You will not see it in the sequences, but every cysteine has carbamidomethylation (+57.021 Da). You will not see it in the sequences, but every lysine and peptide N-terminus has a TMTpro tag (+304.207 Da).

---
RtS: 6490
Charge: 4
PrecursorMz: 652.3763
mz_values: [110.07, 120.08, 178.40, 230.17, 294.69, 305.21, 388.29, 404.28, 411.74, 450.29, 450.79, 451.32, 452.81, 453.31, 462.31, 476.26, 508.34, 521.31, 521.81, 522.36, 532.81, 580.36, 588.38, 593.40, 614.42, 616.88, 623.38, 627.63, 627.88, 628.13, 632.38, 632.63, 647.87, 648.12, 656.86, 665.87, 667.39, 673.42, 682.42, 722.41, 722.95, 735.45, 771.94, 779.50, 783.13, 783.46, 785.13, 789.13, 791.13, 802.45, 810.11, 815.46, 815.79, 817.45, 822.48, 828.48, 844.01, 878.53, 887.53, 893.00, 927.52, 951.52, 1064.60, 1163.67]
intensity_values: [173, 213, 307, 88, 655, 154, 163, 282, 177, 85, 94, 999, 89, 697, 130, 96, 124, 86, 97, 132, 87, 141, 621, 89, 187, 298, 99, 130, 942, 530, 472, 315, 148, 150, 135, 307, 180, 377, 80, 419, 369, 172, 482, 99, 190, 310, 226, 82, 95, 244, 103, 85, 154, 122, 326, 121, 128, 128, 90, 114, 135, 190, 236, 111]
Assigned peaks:
110.07	imm H
120.08	imm F
294.69	y2++
305.21	intact tag
411.74	y4++
451.32	y1+
453.31	b3-H3PO4++
476.26	y5++
532.81	y6++
588.38	y2+
616.88	b6-H3PO4++
627.88	precursor-H3PO4++++
628.13	precursor-H3PO4++++ iso1
647.87	precursor-H2O++++
648.12	precursor-NH3++++
656.86	b6-H2O++
665.87	b6++
673.42	b7-H3PO4++
722.41	b7++
722.95	b8-H3PO4++
735.45	y3+
771.94	b8++
779.50	b9-H3PO4++
802.45	y11++
822.48	y4+
828.48	b9++
844.01	b10-H3PO4++
887.53	b11-H3PO4++
893.00	b10++
927.52	b11-H2O++
951.52	y5+
1064.60	y6+
1163.67	y7+
Matches:
* KVS(ph)PTEIVLESFHK | confident
Modified residues: phosphorylation on S3 | Molecular formula: C98[13C]21H196N21[15N]6O34P | Bonds covered: 9 of 13 | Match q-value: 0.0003 | Taxon: Homo sapiens

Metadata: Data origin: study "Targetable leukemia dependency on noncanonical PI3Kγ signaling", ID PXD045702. The sample analysed here came from Homo sapiens. Sample details: extract: phosphopeptide enrichment (Fe-NTA). Peptides were generated by digestion with trypsin. How were the spectra acquired? On Orbitrap Fusion Lumos, using HCD.